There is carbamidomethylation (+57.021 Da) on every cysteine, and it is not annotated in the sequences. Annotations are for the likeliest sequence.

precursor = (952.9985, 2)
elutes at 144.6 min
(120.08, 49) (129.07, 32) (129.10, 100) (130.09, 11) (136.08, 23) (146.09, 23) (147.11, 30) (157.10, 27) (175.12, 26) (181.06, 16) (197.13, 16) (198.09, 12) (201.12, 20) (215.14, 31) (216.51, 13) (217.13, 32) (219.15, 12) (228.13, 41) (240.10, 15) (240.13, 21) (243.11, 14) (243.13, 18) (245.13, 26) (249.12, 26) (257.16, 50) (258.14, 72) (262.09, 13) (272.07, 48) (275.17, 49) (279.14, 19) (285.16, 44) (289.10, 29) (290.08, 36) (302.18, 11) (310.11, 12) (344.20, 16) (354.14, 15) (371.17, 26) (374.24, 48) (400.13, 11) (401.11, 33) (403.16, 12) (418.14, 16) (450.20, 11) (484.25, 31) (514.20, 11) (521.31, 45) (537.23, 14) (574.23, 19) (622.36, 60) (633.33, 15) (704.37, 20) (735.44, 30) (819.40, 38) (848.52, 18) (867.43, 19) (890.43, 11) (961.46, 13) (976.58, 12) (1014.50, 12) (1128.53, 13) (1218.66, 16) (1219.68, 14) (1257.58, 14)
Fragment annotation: y1 +K at 147.11, y2 +Q at 275.17, y3 +V at 374.24, y4 +F at 521.31, y5 +T at 622.36, y6 +L at 735.44, y7 +L at 848.52, y8 +Q at 976.58, b2 +GV at 157.10, b3 +Q at 285.16, b5 +CE at 574.23, y1-NH3 at 130.09, y2-NH3 at 258.14, a2 at 129.10, a3 at 257.16, int(LT-H2O) at 197.13, int(LT) at 215.14, int(VQ) at 228.13, int(NQ) at 243.11, int(EI) at 243.13, int(TF) at 249.12, int(CE-CO) at 262.09, int(CE-H2O) at 272.07, int(QC) at 289.10, int(CE) at 290.08, int(NQQ) at 371.17, int(QCE-H2O) at 400.13, int(CEI) at 403.16, int(QCE) at 418.14, int(INQQ) at 484.25, Imm-F at 120.08
Peptide: GVQCEINQQLLTFVQK, 99%
Modified residues: only the fixed ones; Elemental formula: C83H137N23O26S; Calculated monoisotopic mass: 1903.9826 Da; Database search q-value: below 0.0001; Protein match: Glyoxalase (elbB, B4EXM9); Position in protein: 108-123; Organism: Proteus mirabilis; Observed mass: 1903.982 Da; Stretches of unproven order: G1-V2, C4-E5, I6-Q8

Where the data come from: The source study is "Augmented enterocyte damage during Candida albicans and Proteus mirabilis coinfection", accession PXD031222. The study covers Candida albicans and Proteus mirabilis HI4320. The sample: strain: HI4320; medium: KBM cell culture medium; treatment: none (unconditioned medium); time: 5 h. Proteolytic enzyme: trypsin. The peptides were measured on Q Exactive HF.